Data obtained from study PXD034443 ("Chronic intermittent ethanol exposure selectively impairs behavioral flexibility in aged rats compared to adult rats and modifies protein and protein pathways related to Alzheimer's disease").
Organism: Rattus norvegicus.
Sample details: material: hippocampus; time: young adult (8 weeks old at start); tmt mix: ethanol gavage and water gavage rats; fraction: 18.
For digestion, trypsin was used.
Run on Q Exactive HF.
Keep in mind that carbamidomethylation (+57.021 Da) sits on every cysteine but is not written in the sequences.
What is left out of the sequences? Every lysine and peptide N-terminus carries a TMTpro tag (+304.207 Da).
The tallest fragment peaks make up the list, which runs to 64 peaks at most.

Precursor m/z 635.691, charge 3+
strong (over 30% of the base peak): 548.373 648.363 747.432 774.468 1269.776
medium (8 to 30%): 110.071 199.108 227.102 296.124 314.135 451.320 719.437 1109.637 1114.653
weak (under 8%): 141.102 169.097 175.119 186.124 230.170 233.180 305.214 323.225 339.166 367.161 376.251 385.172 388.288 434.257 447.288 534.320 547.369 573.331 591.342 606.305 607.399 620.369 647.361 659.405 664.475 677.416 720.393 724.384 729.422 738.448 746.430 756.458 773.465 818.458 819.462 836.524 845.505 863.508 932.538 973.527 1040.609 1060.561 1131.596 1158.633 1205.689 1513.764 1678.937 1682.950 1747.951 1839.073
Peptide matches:
1) AASGGVPESAPEPK, probability 99%
Mods: only the fixed ones
Theoretical neutral mass: 1904.0500 Da
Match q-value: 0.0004
Protein match: Potassium/sodium hyperpolarization-activated cyclic nucleotide-gated channel 3 (Hcn3, Q9JKA8)
Protein positions: 31-44
Species: Rattus norvegicus
Order not fixed by the main ion series: P7-E8
What each peak is:
  141.102 int(AP-CO)
  169.097 int(AP)
  199.108 int(PE-CO)
  227.102 int(PE)
  296.124 int(PES-H2O)
  305.214 cleaved tag
  314.135 int(PES)
  376.251 b1
  385.172 int(PESA)
  447.288 b2
  451.320 y1
  534.320 b3
  548.373 y2
  573.331 b4-H2O
  591.342 b4
  620.369 a5
  648.363 b5
  659.405 y3-H2O
  677.416 y3
  719.437 a6
  729.422 b6-H2O
  747.432 b6
  756.458 y4-H2O
  774.468 y4
  845.505 y5
  932.538 y6
  973.527 b8
  1060.561 b9
  1131.596 b10
  1158.633 y8